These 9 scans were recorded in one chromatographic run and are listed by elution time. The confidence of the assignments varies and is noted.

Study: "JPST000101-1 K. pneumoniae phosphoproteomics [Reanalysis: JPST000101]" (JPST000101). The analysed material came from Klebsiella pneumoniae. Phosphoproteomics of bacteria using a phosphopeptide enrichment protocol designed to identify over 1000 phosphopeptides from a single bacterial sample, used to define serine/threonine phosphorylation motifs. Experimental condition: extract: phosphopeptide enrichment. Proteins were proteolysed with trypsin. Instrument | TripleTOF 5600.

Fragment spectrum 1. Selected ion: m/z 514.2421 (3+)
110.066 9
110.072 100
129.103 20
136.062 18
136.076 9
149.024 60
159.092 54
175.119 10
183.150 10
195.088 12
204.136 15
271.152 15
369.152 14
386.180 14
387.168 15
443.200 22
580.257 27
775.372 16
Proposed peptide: RNN(deam)GHWDFTAHGK (prob. 0.95)
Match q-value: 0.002 | Residues whose order the peaks leave open: R1-N2, D7-H11, G12-K13
Fragment annotation:
110.066 9 n/a
110.072 100 immonium H
129.103 20 y1-H2O
136.062 18 n/a
136.076 9 n/a
149.024 60 n/a
159.092 54 immonium W
175.119 10 n/a
183.150 10 n/a
195.088 12 internal GH
204.136 15 y2
271.152 15 b2
369.152 14 b3-NH3
386.180 14 b3
387.168 15 n/a
443.200 22 b4
580.257 27 b5
775.372 16 y7

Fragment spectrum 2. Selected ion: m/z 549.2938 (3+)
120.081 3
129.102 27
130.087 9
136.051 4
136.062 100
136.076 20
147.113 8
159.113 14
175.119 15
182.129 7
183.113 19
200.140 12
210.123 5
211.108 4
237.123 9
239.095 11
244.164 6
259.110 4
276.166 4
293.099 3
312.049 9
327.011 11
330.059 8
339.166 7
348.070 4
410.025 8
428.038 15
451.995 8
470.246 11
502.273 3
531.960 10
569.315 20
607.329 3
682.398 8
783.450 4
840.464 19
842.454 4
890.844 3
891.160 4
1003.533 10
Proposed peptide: QVQSVTYGTIVH(cam)TR (prob. 0.90)
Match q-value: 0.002 | Residues whose order the peaks leave open: Q1-T6
Fragment annotation:
120.081 3 n/a
129.102 27 n/a
130.087 9 n/a
136.051 4 n/a
136.062 100 n/a
136.076 20 immonium Y
147.113 8 n/a
159.113 14 n/a
175.119 15 y1
182.129 7 n/a
183.113 19 n/a
200.140 12 a2
210.123 5 b2-H2O
211.108 4 b2-NH3
237.123 9 n/a
239.095 11 n/a
244.164 6 n/a
259.110 4 n/a
276.166 4 y2
293.099 3 n/a
312.049 9 n/a
327.011 11 n/a
330.059 8 n/a
339.166 7 b3-NH3
348.070 4 n/a
410.025 8 n/a
428.038 15 n/a
451.995 8 n/a
470.246 11 y3
502.273 3 y8++
531.960 10 n/a
569.315 20 y4
607.329 3 n/a
682.398 8 y5
783.450 4 y6
840.464 19 y7
842.454 4 n/a
890.844 3 n/a
891.160 4 n/a
1003.533 10 y8

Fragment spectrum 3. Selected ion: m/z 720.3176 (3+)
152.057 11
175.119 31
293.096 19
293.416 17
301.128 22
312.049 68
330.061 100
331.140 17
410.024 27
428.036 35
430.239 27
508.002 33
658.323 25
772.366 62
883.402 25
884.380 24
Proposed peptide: YHDTGFYGNGFQNNNGPTR (prob. 0.90)
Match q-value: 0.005 | Residues whose order the peaks leave open: Y1-H2, D3-Q12, G16-T18
Fragment annotation:
152.057 11 n/a
175.119 31 y1
293.096 19 n/a
293.416 17 n/a
301.128 22 b2
312.049 68 n/a
330.061 100 n/a
331.140 17 n/a
410.024 27 n/a
428.036 35 n/a
430.239 27 y4
508.002 33 n/a
658.323 25 y6
772.366 62 y7
883.402 25 y8-NH3
884.380 24 n/a

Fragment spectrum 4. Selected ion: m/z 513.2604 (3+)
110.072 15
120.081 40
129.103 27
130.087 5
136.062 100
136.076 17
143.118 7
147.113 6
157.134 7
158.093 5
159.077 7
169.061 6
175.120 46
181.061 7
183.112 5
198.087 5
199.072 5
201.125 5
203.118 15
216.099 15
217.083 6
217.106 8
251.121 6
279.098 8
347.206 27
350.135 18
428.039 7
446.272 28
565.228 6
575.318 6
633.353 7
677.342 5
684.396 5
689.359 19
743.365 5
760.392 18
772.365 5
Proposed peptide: SQYDAVLANEVTAR selected as M+1 (prob. 0.99)
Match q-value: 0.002 | Residues whose order the peaks leave open: S1-Q2, Y3-A5, V6-L7, T12-A13
Fragment annotation:
110.072 15 n/a
120.081 40 n/a
129.103 27 n/a
130.087 5 n/a
136.062 100 n/a
136.076 17 immonium Y
143.118 7 n/a
147.113 6 n/a
157.134 7 n/a
158.093 5 y1-NH3
159.077 7 n/a
169.061 6 n/a
175.120 46 y1
181.061 7 n/a
183.112 5 n/a
198.087 5 b2-H2O
199.072 5 b2-NH3
201.125 5 n/a
203.118 15 n/a
216.099 15 b2
217.083 6 n/a
217.106 8 n/a
251.121 6 n/a
279.098 8 n/a
347.206 27 y3
350.135 18 internal YDA
428.039 7 n/a
446.272 28 y4
565.228 6 b5
575.318 6 y5
633.353 7 n/a
677.342 5 n/a
684.396 5 n/a
689.359 19 y6
743.365 5 y7-NH3
760.392 18 y7
772.365 5 n/a

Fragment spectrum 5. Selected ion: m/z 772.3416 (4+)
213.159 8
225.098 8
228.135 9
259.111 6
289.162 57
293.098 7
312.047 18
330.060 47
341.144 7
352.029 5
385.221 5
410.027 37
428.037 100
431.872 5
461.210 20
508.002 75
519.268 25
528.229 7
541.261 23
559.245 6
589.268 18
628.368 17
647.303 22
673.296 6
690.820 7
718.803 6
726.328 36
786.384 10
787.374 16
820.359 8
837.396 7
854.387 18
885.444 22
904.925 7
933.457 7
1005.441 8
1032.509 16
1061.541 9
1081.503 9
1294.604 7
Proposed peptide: VLSDSHFVFY(ph)NNTTSPDGAVQHQGDNR selected as M+1 (prob. 0.45); VLSDSHFVFYNNTTS(ph)PDGAVQHQGDNR selected as M+1 (prob. 0.20); VLSDSHFVFYNNTT(ph)SPDGAVQHQGDNR selected as M+1 (prob. 0.10); VLSDSHFVFYNNT(ph)TSPDGAVQHQGDNR selected as M+1 (prob. 0.10)
The peaks do not settle the modification site.
Fragment annotation, taking the likeliest candidate:
213.159 8 b2
225.098 8 n/a
228.135 9 internal GAV
259.111 6 n/a
289.162 57 y2
293.098 7 n/a
312.047 18 n/a
330.060 47 n/a
341.144 7 internal PDGA
352.029 5 n/a
385.221 5 n/a
410.027 37 n/a
428.037 100 n/a
431.872 5 y12+++
461.210 20 y4
508.002 75 n/a
519.268 25 n/a
528.229 7 n/a
541.261 23 y10++
559.245 6 n/a
589.268 18 y5
628.368 17 n/a
647.303 22 y12++
673.296 6 n/a
690.820 7 y13++
718.803 6 n/a
726.328 36 y6
786.384 10 b7
787.374 16 n/a
820.359 8 n/a
837.396 7 n/a
854.387 18 y7
885.444 22 b8
904.925 7 n/a
933.457 7 n/a
1005.441 8 n/a
1032.509 16 b9
1061.541 9 n/a
1081.503 9 y10
1294.604 7 n/a

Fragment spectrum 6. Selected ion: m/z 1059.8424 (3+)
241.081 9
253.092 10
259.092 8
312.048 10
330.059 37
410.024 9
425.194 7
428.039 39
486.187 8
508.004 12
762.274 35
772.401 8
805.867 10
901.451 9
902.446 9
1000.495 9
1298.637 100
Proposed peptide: TWHVTYGGYTSDTQPALPSNVELNNGAQR selected as M+1 (prob. 0.60)
Fragment annotation:
241.081 9 n/a
253.092 10 n/a
259.092 8 n/a
312.048 10 n/a
330.059 37 n/a
410.024 9 n/a
425.194 7 b3
428.039 39 n/a
486.187 8 n/a
508.004 12 n/a
762.274 35 n/a
772.401 8 y7
805.867 10 n/a
901.451 9 y8
902.446 9 y8 iso1
1000.495 9 n/a
1298.637 100 y12

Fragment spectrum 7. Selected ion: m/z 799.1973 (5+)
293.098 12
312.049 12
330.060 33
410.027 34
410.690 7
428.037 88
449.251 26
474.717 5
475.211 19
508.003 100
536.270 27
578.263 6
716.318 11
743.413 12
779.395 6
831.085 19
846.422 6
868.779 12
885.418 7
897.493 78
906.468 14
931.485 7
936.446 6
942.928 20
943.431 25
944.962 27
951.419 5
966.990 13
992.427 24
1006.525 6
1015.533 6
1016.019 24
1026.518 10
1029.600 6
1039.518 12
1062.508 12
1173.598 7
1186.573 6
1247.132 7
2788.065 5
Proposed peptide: GENDSGSTEVQVALLTAQINHLQGHFAEHKKDHHSR selected as M+1 (prob. 0.50); GEN(deam)DSGSTEVQVALLTAQINHLQGHFAEHKKDHHSR (prob. 0.05)
A deamidated peptide is hard to tell from a heavier isotope of the unmodified one.
Fragment annotation, taking the likeliest candidate:
293.098 12 n/a
312.049 12 n/a
330.060 33 n/a
410.027 34 n/a
410.690 7 n/a
428.037 88 n/a
449.251 26 n/a
474.717 5 n/a
475.211 19 n/a
508.003 100 n/a
536.270 27 y4
578.263 6 n/a
716.318 11 n/a
743.413 12 n/a
779.395 6 y6
831.085 19 y21+++
846.422 6 n/a
868.779 12 y22+++
885.418 7 n/a
897.493 78 n/a
906.468 14 y23+++
931.485 7 n/a
936.446 6 n/a
942.928 20 n/a
943.431 25 n/a
944.962 27 n/a
951.419 5 n/a
966.990 13 n/a
992.427 24 n/a
1006.525 6 n/a
1015.533 6 n/a
1016.019 24 n/a
1026.518 10 y8-H2O
1029.600 6 n/a
1039.518 12 y17++
1062.508 12 n/a
1173.598 7 y9
1186.573 6 y20-H2O++
1247.132 7 n/a
2788.065 5 n/a

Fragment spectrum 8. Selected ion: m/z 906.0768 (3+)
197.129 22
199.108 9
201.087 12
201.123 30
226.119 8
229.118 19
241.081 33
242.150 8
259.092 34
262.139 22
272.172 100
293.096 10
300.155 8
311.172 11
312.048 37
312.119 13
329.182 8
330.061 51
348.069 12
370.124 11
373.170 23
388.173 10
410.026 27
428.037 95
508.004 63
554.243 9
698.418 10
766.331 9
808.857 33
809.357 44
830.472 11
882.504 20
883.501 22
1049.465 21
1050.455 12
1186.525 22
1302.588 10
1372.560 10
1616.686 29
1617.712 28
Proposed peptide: EAEEELGIAGVPFADHGQFYYEDK selected as M+2 (prob. 0.90)
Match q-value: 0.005 | Residues whose order the peaks leave open: E1-A2, E3-V11, P12-F13, A14-D15, G17-Y20, Y21-E22, D23-K24
Fragment annotation:
197.129 22 n/a
199.108 9 n/a
201.087 12 b2
201.123 30 n/a
226.119 8 n/a
229.118 19 n/a
241.081 33 n/a
242.150 8 internal GIA
259.092 34 n/a
262.139 22 y2
272.172 100 n/a
293.096 10 n/a
300.155 8 internal ELG
311.172 11 n/a
312.048 37 n/a
312.119 13 b3-H2O
329.182 8 n/a
330.061 51 n/a
348.069 12 n/a
370.124 11 n/a
373.170 23 y3-H2O
388.173 10 n/a
410.026 27 n/a
428.037 95 n/a
508.004 63 n/a
554.243 9 y4
698.418 10 n/a
766.331 9 n/a
808.857 33 y13++
809.357 44 y13++ iso1
830.472 11 n/a
882.504 20 n/a
883.501 22 n/a
1049.465 21 y8
1050.455 12 n/a
1186.525 22 y9
1302.588 10 n/a
1372.560 10 y11
1616.686 29 y13
1617.712 28 n/a

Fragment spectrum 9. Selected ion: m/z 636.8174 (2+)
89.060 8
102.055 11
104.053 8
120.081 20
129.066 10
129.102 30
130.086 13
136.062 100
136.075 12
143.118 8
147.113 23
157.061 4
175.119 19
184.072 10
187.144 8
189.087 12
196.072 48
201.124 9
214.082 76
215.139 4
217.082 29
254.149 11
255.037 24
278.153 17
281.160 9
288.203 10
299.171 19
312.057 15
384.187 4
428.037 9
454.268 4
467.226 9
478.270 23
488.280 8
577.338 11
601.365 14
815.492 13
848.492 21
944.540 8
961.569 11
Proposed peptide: SS(ph)GLGTLVSLMK (prob. 0.65); S(ph)SGLGTLVSLMK (prob. 0.35)
The peaks do not settle the modification site.
Fragment annotation, taking the likeliest candidate:
89.060 8 n/a
102.055 11 n/a
104.053 8 immonium M
120.081 20 n/a
129.066 10 n/a
129.102 30 y1-H2O
130.086 13 y1-NH3
136.062 100 n/a
136.075 12 n/a
143.118 8 n/a
147.113 23 y1
157.061 4 b2-H3PO4
175.119 19 n/a
184.072 10 n/a
187.144 8 n/a
189.087 12 n/a
196.072 48 n/a
201.124 9 n/a
214.082 76 b3-H3PO4
215.139 4 n/a
217.082 29 n/a
254.149 11 n/a
255.037 24 b2
278.153 17 y2
281.160 9 n/a
288.203 10 n/a
299.171 19 n/a
312.057 15 b3
384.187 4 b5-H3PO4
428.037 9 n/a
454.268 4 n/a
467.226 9 n/a
478.270 23 y4
488.280 8 n/a
577.338 11 y5
601.365 14 n/a
815.492 13 n/a
848.492 21 y8
944.540 8 y9-NH3
961.569 11 y9